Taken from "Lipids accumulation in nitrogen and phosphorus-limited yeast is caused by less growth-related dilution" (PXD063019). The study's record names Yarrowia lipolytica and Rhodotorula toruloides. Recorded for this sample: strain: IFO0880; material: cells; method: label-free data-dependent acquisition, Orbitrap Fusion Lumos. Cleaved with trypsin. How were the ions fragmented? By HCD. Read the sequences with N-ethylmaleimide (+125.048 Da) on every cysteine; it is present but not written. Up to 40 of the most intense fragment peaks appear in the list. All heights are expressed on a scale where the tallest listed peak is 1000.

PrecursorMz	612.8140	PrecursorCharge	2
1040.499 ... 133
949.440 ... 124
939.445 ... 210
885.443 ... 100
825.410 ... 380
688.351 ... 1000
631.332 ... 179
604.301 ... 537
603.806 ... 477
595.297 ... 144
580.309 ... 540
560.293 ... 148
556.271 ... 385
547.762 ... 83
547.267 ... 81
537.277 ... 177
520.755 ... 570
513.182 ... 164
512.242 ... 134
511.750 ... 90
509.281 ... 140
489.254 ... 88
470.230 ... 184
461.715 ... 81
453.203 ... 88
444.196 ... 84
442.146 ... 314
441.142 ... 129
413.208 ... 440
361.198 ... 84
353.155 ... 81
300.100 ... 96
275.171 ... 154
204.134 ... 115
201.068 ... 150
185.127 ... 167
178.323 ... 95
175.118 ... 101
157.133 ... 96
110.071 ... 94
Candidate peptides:
  LATNHGAAQWR: confident
Mods: none
Molecular formula: C53H81N19O15
Theoretical neutral mass: 1223.6160 Da
Share of listed intensity explained: 73%
Bonds covered: 10 of 10
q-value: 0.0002
Neutral mass: 1223.613 Da
Stretches of unproven order: none
Annotated peaks: 175.118 [y1], 361.198 [y2], 489.254 [y3], 560.293 [y4], 631.332 [y5], 688.351 [y6], 825.410 [y7], 413.208 [y7^2], 939.445 [y8], 470.230 [y8^2], 1040.499 [y9], 520.755 [y9^2], 556.271 [y10^2], 185.127 [b2], 537.277 [b5], 461.715 [y8-NH3^2], 511.750 [y9-H2O^2], 512.242 [y9-NH3^2], 547.267 [y10-H2O^2], 547.762 [y10-NH3^2], 157.133 [a2], 509.281 [a5], 603.806 [p-H2O^2], 604.301 [p-NH3^2], 353.155 [int TNH], 110.071 [H immonium]